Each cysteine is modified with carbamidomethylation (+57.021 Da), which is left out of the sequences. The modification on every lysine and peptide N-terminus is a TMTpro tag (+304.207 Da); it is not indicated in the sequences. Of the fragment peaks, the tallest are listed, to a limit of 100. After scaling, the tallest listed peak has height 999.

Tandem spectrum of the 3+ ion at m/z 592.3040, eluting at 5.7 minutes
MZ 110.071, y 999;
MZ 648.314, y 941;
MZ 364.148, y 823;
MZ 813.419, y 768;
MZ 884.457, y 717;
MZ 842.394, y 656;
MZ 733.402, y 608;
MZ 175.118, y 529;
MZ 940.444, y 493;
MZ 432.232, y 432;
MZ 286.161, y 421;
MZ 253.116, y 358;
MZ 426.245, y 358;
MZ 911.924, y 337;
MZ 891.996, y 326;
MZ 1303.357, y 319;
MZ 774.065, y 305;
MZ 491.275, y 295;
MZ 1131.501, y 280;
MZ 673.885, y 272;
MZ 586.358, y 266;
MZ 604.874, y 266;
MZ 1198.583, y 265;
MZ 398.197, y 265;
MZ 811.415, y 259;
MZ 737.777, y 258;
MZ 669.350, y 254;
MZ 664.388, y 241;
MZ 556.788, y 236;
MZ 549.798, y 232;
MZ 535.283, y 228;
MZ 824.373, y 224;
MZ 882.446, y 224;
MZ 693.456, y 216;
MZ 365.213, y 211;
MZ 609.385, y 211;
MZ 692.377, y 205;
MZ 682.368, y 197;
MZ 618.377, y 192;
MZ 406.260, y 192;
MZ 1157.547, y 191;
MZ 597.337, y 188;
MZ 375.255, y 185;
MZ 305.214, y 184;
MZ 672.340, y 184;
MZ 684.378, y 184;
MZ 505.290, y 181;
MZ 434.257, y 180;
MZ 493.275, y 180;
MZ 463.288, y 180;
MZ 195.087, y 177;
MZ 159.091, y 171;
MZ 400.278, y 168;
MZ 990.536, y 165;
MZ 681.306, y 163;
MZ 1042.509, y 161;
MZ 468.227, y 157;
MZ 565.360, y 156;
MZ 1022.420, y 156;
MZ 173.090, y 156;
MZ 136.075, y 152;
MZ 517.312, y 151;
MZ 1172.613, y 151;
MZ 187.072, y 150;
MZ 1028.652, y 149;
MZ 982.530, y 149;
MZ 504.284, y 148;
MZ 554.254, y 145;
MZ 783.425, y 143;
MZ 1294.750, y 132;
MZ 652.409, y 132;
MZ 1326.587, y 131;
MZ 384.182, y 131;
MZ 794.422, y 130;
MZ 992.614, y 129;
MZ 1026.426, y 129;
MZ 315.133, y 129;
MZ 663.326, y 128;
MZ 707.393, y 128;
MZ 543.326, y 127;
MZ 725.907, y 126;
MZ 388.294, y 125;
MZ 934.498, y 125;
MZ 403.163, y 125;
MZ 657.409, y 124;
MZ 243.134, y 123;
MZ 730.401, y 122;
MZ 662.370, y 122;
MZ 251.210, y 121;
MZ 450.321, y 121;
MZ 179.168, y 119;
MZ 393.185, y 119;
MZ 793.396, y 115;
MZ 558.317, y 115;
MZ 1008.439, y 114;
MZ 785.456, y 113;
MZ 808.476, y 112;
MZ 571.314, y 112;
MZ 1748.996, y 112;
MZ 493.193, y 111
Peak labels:
110.071  Imm-H
159.091  Imm-W
175.118  y1
305.214  intact tag
384.182  y6-H2O^2
393.185  y6^2
403.163  int(TDW)
432.232  y3
505.290  b2
618.377  b3
648.314  y5
663.326  b10-H2O^2
672.340  b10^2
733.402  b4
824.373  y7-H2O
842.394  y7
990.536  b7
1042.509  y9
1157.547  y10
Candidates, best first:
#1 AELDSLGHTDWAR	0.98
Modified residues: only the fixed ones
Elemental formula: C71[13C]7H120N20[15N]2O25
Intensity explained: 27%
Bonds covered: 8 of 12
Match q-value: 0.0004
Protein match: Protein spire homolog 2 (SPIRE2, Q8WWL2)
Protein positions: 232-244
Species: Homo sapiens
Measured neutral mass: 1773.890 Da
Stretches of unproven order: A1-E2, S5-L6, T9-D10, W11-A12

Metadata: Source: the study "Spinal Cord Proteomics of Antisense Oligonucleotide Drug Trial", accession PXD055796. Species of origin: Homo sapiens. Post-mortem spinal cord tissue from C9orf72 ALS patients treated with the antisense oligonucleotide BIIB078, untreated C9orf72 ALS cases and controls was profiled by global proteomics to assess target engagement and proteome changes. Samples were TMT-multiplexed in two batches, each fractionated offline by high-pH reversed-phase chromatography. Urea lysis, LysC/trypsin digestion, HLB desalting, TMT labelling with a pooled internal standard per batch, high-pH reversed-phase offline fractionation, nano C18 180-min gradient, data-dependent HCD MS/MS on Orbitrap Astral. The sample: run type: fraction series; material: spinal cord tissue; extract: high-pH reversed-phase peptide fraction; fraction: 58. enzyme=trypsin. Mass spectrometer Orbitrap Astral, fragmentation HCD.